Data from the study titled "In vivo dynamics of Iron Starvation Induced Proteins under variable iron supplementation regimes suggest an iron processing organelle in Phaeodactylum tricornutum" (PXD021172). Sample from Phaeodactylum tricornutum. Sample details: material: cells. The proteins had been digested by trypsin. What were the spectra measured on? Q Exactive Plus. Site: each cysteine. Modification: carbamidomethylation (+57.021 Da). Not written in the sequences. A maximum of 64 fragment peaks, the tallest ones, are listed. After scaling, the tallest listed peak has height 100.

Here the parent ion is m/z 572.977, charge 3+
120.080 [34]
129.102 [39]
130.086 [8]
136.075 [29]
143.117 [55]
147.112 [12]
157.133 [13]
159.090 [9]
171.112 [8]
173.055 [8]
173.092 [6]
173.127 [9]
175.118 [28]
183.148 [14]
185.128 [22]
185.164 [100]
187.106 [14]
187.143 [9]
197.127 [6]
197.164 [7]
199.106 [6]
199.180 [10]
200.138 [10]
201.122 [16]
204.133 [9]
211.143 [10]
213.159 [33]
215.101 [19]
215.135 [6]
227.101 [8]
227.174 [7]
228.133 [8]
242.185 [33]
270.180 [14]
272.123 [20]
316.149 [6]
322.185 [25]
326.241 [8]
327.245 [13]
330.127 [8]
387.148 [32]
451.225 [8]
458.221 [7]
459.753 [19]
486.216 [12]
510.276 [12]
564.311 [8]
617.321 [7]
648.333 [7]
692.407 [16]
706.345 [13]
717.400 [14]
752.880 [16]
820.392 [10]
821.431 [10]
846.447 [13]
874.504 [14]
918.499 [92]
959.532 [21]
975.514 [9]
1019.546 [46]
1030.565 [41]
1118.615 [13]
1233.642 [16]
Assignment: LVGDVDVTPEKIEFR
Match probability: 99%
Modifications: none | Formula: C77H125N19O25 | Matched intensity: 58% | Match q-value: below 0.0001 | Protein: Uncharacterized protein (PTTT1_LOCUS15101, A0A8J9S423) | Organism: Phaeodactylum tricornutum | Observed mass: 1715.909 Da | Residues the ladder does not order: L1-V2, D4-V5, P9-E10
Assigned peaks:
120.080 [34] = imm F
129.102 [39] = ?
130.086 [8] = ?
136.075 [29] = ?
143.117 [55] = ?
147.112 [12] = ?
157.133 [13] = ?
159.090 [9] = ?
171.112 [8] = TP-CO internal
173.055 [8] = GD internal
173.092 [6] = ?
173.127 [9] = VT-CO internal
175.118 [28] = y1
183.148 [14] = ?
185.128 [22] = ?
185.164 [100] = a2
187.106 [14] = DV-CO internal
187.143 [9] = ?
197.127 [6] = ?
197.164 [7] = ?
199.106 [6] = TP internal
199.180 [10] = ?
200.138 [10] = ?
201.122 [16] = VT internal
204.133 [9] = ?
211.143 [10] = ?
213.159 [33] = b2
215.101 [19] = DV internal
215.135 [6] = ?
227.101 [8] = PE internal
227.174 [7] = ?
228.133 [8] = ?
242.185 [33] = a3
270.180 [14] = b3
272.123 [20] = VGD internal
316.149 [6] = DVT internal
322.185 [25] = y2
326.241 [8] = ?
327.245 [13] = ?
330.127 [8] = DVD internal
387.148 [32] = GDVD internal
451.225 [8] = y3
458.221 [7] = ?
459.753 [19] = y7(2+)
486.216 [12] = ?
510.276 [12] = y8(2+)
564.311 [8] = y4
617.321 [7] = y10(2+)
648.333 [7] = ?
692.407 [16] = y5
706.345 [13] = ?
717.400 [14] = ?
752.880 [16] = y13(2+)
820.392 [10] = ?
821.431 [10] = ?
846.447 [13] = ?
874.504 [14] = ?
918.499 [92] = y7
959.532 [21] = ?
975.514 [9] = ?
1019.546 [46] = y8
1030.565 [41] = ?
1118.615 [13] = y9
1233.642 [16] = y10